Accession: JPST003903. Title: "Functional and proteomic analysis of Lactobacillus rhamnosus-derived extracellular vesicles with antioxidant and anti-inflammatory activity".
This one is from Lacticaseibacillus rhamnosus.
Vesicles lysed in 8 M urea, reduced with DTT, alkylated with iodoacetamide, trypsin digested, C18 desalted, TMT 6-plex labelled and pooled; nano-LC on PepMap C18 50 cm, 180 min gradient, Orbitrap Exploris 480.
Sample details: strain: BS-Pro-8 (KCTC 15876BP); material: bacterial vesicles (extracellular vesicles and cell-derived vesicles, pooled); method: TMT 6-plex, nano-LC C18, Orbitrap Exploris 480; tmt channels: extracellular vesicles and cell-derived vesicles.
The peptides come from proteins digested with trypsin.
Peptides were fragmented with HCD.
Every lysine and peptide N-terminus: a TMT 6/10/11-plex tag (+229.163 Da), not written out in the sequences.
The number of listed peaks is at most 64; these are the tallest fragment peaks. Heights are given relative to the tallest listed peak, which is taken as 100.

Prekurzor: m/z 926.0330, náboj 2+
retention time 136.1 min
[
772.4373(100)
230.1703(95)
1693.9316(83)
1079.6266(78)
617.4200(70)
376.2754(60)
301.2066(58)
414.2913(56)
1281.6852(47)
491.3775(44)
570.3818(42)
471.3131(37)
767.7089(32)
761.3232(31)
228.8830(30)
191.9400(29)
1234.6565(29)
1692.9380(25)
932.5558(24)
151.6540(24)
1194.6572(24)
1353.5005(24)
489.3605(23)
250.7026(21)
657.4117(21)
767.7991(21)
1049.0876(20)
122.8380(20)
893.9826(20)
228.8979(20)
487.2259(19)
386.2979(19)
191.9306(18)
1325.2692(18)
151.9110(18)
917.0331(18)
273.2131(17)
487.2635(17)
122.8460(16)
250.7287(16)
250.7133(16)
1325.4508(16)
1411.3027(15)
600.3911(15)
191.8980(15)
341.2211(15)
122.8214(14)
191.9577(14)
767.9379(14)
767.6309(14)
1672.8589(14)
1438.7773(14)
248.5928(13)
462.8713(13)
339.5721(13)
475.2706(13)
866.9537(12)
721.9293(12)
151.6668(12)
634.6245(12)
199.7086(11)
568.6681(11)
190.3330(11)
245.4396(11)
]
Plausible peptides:
- AIGVSN[+0.9840]FSLDQIK: firm, 99%
Monoisotopic mass: 1850.0555 Da | Mass error: -2.2 ppm | Intensity explained: 49% | Backbone bonds with an ion: 10 of 12 | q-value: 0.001 | Neutral mass: 1850.051 Da | Residues whose order the peaks leave open: S8-D10
What each peak is: whole tag at 230.1703 | a1 at 273.2131 | b1 at 301.2066 | y1 at 376.2754 | a2 at 386.2979 | b2 at 414.2913 | b3 at 471.3131 | y2 at 489.3605 | b4 at 570.3818 | y3-NH3 at 600.3911 | y3 at 617.4200 | b5 at 657.4117 | b6 at 772.4373 | parent-H2O 2+ at 917.0331 | y6 at 932.5558 | y7 at 1079.6266 | y8 at 1194.6572 | b10 at 1234.6565 | y9 at 1281.6852